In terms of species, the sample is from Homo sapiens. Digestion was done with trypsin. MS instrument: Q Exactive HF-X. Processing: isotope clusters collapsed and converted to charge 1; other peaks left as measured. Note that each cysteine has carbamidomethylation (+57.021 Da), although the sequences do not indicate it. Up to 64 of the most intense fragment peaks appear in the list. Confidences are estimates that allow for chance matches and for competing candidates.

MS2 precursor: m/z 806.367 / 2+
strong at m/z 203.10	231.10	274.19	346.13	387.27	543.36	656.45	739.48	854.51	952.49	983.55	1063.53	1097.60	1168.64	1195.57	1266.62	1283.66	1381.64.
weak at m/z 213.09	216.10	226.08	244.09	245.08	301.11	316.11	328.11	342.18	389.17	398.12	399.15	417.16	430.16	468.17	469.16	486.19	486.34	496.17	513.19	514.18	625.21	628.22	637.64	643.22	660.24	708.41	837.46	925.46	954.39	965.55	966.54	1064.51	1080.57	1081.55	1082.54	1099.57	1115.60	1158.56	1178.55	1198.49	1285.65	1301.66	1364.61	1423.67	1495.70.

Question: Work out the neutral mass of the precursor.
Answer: Take the m/z, subtract 1.00728, multiply what remains by 2, and you get 1610.719 Da.

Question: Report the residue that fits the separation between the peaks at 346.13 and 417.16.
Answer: Gap of 71.03 observed, consistent with residue mass 71.04 for alanine (A).

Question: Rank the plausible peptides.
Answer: TEDANEDT[Phospho]IGVLVR
How sure: 99%

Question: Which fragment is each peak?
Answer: 274.19 y2, 387.27 y3, 486.34 y4, 543.36 y5, 656.45 y6, 837.46 y7, 952.49 y8, 1195.57 y10, 1266.62 y11, 1381.64 y12, 231.10 b2, 346.13 b3, 417.16 b4, 660.24 b6, 739.48 y7-H3PO4, 854.51 y8-H3PO4, 983.55 y9-H3PO4, 1063.53 y9-H2O, 1064.51 y9-NH3, 1097.60 y10-H3PO4, 1178.55 y10-NH3, 1168.64 y11-H3PO4, 1283.66 y12-H3PO4, 1364.61 y12-NH3, 213.09 b2-H2O, 328.11 b3-H2O, 399.15 b4-H2O, 513.19 b5-H2O, 514.18 b5-NH3, 643.22 b6-NH3, 203.10 a2, 389.17 a4, 216.10 internal NE-CO, 226.08 internal NE-H2O, 244.09 internal NE, 245.08 internal ED, 301.11 internal DAN, 316.11 internal EDA, 430.16 internal EDAN

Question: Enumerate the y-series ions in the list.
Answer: y2, y3, y4, y5, y6, y7, y8, y10, y11 and y12.

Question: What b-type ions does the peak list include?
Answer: b2, b3, b4 and b6.

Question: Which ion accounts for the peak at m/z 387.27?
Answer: m/z 387.27 is due to y3, that is, the last 3 residues (LVR), charge 1+.

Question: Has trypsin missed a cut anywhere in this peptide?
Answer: None present.